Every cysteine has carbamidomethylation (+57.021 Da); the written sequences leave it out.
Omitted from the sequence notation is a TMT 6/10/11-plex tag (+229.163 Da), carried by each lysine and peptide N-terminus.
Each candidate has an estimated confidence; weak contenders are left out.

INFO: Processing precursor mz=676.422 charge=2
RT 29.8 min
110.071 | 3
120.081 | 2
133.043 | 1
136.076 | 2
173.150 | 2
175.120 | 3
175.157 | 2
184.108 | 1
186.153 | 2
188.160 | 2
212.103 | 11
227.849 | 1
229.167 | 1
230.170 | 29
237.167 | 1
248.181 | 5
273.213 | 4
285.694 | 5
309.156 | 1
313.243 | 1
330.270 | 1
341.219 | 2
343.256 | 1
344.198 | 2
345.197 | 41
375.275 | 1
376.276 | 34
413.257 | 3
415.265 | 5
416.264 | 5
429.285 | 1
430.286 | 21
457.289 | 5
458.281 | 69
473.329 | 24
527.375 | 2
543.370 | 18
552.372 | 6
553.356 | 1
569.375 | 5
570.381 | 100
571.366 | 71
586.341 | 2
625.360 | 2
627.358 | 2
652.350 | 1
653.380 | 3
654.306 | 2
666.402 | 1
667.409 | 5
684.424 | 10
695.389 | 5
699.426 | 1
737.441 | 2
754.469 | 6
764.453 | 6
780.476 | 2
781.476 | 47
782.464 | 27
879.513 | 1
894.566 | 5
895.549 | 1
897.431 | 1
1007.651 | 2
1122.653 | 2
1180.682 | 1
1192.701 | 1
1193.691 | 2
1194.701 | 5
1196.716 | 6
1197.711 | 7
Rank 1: DLLPNPPK (secure)
Modified residues: only the fixed ones
Formula: C57[13C]8H108N12[15N]2O16
Backbone bonds with an ion: 7 of 7
Measured neutral mass: 1350.829 Da
Order taken from the database: none
Identified fragments:
184.11,internal-PN-CO
212.10,internal-PN
230.17,intact tag
309.16,internal-PNP
345.20,b1
376.28,y1
430.29,a2
458.28,b2
473.33,y2
543.37,a3
552.37,y3-H2O
553.36,b3-H2O
570.38,y3
571.37,b3
684.42,y4
754.47,a5
764.45,b5-H2O
781.48,y5
782.46,b5
879.51,b6
894.57,y6
1007.65,y7

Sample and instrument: The sample was sourced from Homo sapiens. The sample: material: vitreous humor. The protease used was trypsin. How were the spectra acquired? On Orbitrap Exploris 480, using HCD.